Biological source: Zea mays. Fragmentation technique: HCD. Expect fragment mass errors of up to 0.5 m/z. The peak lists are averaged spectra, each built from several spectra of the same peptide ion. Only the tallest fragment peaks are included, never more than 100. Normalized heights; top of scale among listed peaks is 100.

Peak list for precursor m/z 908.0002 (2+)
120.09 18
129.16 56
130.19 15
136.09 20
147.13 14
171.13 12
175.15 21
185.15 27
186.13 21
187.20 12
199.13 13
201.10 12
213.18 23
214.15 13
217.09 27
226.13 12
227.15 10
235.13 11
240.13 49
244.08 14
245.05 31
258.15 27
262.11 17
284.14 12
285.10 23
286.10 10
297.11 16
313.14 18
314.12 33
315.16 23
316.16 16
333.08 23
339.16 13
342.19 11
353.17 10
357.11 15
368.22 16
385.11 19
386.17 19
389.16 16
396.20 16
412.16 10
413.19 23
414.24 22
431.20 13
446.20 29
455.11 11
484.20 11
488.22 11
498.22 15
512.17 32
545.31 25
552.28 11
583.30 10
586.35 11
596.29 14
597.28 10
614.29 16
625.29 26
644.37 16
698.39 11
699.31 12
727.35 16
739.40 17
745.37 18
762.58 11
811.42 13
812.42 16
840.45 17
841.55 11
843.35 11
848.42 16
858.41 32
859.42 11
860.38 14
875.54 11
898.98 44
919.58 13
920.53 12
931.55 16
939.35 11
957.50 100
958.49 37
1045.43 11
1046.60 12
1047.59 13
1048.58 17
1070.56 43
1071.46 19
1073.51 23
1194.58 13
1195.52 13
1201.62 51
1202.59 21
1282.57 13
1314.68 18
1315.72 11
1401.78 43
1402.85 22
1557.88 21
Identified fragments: y1 +K 147.13 | y2 +D 262.11 | y3 +A 333.08 | y4 +I 446.20 | y5 +V 545.31 | y6 +V 644.37 | y8 +TD 860.38 | y9 +P 957.50 | y10 +L 1070.56 | y11 +M 1201.62 | y12 +L 1314.68 | y13 +S 1401.78 | y15 +GV 1557.88 | b2 +EK 258.15 | b4 +GV 414.24 | b6 +SL 614.29 | b7 +M 745.37 | b8 +L 858.41 | y1-H2O 129.16 | y2-H2O 244.08 | y2-NH3 245.05 | b2-H2O 240.13 | b3-H2O 297.11 | b4-H2O 396.20 | b5-NH3 484.20 | b6-H2O 596.29 | b7-H2O 727.35 | b8-H2O 840.45 | a4 386.17 | a6 586.35 | prec-H2O(2+) 898.98 | b8-H2O isotope 841.55 | b8 isotope 859.42 | y9 isotope 958.49 | y10 isotope 1071.46 | y11 isotope 1202.59 | y12 isotope 1315.72 | y13 isotope 1402.85
Putative peptide: EKGVSLMLPTDVVIADK
Estimated probability: 99%
Other contenders: -
Molecular formula: C80H139N19O26S
Calculated mass: 1813.9859 Da
Explained intensity: 50%
Cleavages seen: 13 of 16
Residues the ladder does not order: E1-K2, G3-V4, T10-D11